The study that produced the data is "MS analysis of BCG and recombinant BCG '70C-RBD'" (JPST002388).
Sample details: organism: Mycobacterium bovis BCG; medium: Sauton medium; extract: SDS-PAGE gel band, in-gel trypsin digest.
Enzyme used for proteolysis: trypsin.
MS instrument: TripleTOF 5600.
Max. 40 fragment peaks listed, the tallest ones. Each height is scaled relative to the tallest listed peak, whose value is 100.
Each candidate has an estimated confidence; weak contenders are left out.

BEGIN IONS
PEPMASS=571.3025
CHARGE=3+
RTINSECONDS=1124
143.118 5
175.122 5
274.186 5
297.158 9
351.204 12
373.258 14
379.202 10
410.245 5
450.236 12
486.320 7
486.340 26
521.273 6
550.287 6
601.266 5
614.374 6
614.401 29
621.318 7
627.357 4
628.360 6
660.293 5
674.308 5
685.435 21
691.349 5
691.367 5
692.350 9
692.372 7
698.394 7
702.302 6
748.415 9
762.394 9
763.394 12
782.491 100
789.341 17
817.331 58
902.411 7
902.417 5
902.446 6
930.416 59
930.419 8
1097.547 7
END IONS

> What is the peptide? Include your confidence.
DTGEREELPAQLVVR [99%]

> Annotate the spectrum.
y1 = 175.122, y2 = 274.186, PAQ internal = 297.158, y3 = 373.258, y4 = 486.340, y5 = 614.401, y6 = 685.435, y13++ = 748.415, y7 = 782.491, a7 = 789.341, b7 = 817.331, a8 = 902.417, b8 = 930.416

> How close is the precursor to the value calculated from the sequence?
Calculated m/z 571.3040 implies an error of -2.6 ppm.

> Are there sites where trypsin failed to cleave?
Cleavage was missed after R5, for a total of 1.

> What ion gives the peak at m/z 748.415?
The peak at m/z 748.415 is the ion y13++, which here means the last 13 residues (GEREELPAQLVVR), charge 2+.

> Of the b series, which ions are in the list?
b7 and b8.